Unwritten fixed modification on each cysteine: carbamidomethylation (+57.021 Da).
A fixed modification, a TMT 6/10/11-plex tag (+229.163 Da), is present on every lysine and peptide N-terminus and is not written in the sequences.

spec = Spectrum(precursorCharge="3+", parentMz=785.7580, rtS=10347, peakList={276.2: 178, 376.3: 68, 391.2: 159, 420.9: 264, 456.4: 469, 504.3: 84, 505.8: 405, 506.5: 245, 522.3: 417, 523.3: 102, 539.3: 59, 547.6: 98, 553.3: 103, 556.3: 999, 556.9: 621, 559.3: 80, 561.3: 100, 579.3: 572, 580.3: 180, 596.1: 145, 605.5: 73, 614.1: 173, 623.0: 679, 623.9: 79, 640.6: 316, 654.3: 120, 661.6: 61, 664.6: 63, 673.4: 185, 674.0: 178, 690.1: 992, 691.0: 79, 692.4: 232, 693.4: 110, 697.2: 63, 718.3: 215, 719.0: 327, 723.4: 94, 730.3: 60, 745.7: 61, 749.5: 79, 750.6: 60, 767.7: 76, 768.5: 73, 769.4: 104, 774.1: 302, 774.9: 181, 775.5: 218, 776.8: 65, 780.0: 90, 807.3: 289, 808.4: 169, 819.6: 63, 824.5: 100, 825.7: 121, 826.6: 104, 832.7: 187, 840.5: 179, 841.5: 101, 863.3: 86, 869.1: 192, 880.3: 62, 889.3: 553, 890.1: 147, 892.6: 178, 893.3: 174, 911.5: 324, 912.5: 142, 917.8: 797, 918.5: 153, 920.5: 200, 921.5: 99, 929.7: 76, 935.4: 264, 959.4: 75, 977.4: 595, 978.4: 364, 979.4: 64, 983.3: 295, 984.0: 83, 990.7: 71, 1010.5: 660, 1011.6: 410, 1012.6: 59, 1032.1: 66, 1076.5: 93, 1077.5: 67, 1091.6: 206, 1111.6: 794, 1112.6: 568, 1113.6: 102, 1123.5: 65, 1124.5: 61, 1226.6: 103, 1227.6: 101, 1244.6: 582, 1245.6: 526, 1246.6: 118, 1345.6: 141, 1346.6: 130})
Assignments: 276.2 -> y(2), 391.2 -> y(3), 522.3 -> y(4), 579.3 -> y(5), 692.4 -> y(6), 807.3 -> y(7), 920.5 -> y(8), 977.4 -> y(9), 1076.5 -> y(10), 1244.6 -> y(12), 623.0 -> y(12)++, 1345.6 -> y(13), 673.4 -> y(13)++, 559.3 -> b(3), 769.4 -> b(5), 840.5 -> b(6), 911.5 -> b(7), 1010.5 -> b(8), 1111.6 -> b(9), 640.6 -> b(11)++, 690.1 -> b(12)++, 718.3 -> b(13)++, 832.7 -> b(15)++, 889.3 -> b(16)++, 917.8 -> b(17)++, 983.3 -> b(18)++, 959.4 -> y(9)-H2O, 1226.6 -> y(12)-H2O, 749.5 -> y(15)-H2O++, 780.0 -> prec-H2O+++, 523.3 -> y(4) isotope, 580.3 -> y(5) isotope, 693.4 -> y(6) isotope, 808.4 -> y(7) isotope, 841.5 -> b(6) isotope, 912.5 -> b(7) isotope, 921.5 -> y(8) isotope, 978.4 -> y(9) isotope, 1011.6 -> b(8) isotope, 1077.5 -> y(10) isotope, 1112.6 -> b(9) isotope, 1227.6 -> y(12)-H2O isotope, 1245.6 -> y(12) isotope, 1346.6 -> y(13) isotope
Assignment: AEEPLAAVTPAVGLDLGMDTR
Probability correct: 0.90
Also possible: none
Mods: only the fixed ones
Chemical formula: C99[13C]4H172N25[15N]O34S
Calculated monoisotopic mass: 2354.2355 Da
Precursor mass error: +7.1 ppm
Explained intensity: 60%
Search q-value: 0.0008
Protein: Amphiphysin (AMPH, P49418)
Position in protein: 437-457
Neutral mass: 2354.252 Da
Order not shown by the fragments: A1-E3, P4-L5, P10-A11, T20-R21

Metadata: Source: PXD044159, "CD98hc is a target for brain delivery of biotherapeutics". The sample was obtained from Homo sapiens. The protein sample was treated with trypsin for digestion. Acquisition: CID on Orbitrap Fusion. MS2 resolution: low (0.5 m/z tolerance).